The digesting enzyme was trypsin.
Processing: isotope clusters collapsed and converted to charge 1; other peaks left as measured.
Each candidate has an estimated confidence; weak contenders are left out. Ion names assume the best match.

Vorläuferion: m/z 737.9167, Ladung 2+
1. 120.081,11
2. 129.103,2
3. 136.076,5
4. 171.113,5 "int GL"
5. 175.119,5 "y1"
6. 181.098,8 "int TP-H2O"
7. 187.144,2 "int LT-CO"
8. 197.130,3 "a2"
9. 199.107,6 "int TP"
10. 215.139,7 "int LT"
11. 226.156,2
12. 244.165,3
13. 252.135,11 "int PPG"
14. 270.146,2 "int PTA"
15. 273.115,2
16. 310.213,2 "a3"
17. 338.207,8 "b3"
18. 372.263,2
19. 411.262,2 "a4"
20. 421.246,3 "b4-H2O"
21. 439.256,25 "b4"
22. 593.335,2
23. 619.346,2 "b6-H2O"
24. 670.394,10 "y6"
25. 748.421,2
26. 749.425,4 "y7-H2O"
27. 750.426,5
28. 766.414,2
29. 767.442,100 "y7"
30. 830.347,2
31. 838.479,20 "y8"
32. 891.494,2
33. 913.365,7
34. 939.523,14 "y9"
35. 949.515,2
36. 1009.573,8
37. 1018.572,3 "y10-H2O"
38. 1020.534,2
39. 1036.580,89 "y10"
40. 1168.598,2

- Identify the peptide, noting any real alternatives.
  {"[Gln->pyro-Glu]-QLLTPTAPPGLLDR": "confident"}

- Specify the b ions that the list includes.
  b3 and b4.

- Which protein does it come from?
  Nucleolar protein dao-5-like (LOC113504951, A0A7E5WR87, Trichoplusia ni), residues 974 to 987.

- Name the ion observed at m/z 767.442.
  Peak at m/z 767.442, assigned y7: the last 7 residues (PPGLLDR), charge 1+.

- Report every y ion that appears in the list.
  y1, y6, y7, y8, y9 and y10.